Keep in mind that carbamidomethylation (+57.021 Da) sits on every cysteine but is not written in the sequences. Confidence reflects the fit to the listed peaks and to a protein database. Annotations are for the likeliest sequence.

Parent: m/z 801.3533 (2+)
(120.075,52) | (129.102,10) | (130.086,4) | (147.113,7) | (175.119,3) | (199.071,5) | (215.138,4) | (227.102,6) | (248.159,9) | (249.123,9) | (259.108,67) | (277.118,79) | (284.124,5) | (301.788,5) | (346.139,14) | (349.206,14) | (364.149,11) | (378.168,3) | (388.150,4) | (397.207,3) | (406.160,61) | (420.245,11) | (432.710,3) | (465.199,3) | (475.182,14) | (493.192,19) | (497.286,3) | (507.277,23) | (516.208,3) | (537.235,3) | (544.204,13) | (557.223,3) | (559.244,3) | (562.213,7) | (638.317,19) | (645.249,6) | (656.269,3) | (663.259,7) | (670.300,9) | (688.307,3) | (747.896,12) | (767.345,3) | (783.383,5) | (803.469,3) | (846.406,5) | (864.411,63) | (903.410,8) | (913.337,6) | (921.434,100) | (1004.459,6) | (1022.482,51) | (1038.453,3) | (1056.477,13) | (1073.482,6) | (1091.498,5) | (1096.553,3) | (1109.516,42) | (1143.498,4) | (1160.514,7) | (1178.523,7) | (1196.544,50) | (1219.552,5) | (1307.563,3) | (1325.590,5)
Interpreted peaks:
ion	m/z
y1	147.113
y2	248.159
y3	349.206
y4	420.245
y5	507.277
y6	638.317
y8	864.411
y8++	432.710
y9	921.434
y10	1022.482
y11	1109.516
y12	1196.544
y13	1325.590
b2	277.118
b3	406.160
b4	493.192
y1-H2O	129.102
y1-NH3	130.086
y8-H2O	846.406
y11-H2O	1091.498
b2-H2O	259.108
b3-H2O	388.150
b4-H2O	475.182
b5-H2O	562.213
b6-H2O	663.259
a2	249.123
a3	378.168
a4	465.199
PE internal	227.102
GPE internal	284.124
FES-H2O internal	346.139
FES internal	364.149
PEMSA internal	516.208
Ranked matches: {"[Acetyl]-SFESSTGPEMSATTK": "99%"}
Molecular formula: C66H104N16O28S | Monoisotopic mass: 1600.6927 Da | Precursor error: -0.4 ppm | Intensity explained: 78% | Protein: ATP-dependent (S)-NAD(P)H-hydrate dehydratase (SMACR_05960, A0A8S8ZX70) | Location: 2-16 | Observed mass: 1600.692 Da | Order taken from the database: S1-F2, P8-E9

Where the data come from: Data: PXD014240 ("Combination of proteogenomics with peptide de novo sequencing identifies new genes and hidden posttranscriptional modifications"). Organism: Sordaria macrospora. Sample conditions: strain: R19027 (wild type); genotype: wild type; genome: PRJNA391581; material: mycelium; time: 7 days; medium: BMM liquid medium; method: trypsin digestion, pH 8. Proteolysis was carried out with trypsin.